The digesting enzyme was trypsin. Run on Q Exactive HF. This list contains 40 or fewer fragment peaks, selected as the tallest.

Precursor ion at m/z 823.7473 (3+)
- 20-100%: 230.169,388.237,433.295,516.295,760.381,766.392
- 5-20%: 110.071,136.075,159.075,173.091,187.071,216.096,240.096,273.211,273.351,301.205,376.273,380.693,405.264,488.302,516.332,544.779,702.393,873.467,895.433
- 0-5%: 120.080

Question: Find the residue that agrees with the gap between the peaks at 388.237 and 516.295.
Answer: The step is 128.058; glutamine (Q) has residue mass 128.059 and matches it.

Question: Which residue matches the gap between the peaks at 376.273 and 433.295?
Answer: A difference of 57.022 is observed; it matches glycine (G), residue mass 57.021.

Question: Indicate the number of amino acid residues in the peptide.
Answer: 19 residues in total.

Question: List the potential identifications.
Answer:
  [TMT6plex]-ASQPM[Oxidation]LNTTGSLQEGEM[Oxidation]GK[TMT6plex], probability 99%

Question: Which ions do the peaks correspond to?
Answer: 376.273 [y1], 433.295 [y2], 766.392 [y5], 895.433 [y6], 301.205 [b1], 388.237 [b2], 516.295 [b3], 760.381 [b5], 873.467 [b6], 516.332 [y3-CH4SO], 702.393 [y5-CH4SO], 273.211 [a1], 488.302 [a3], 159.075 [int(TG)], 187.071 [int(EG)], 216.096 [int(SQ)], 230.169 [cleaved tag]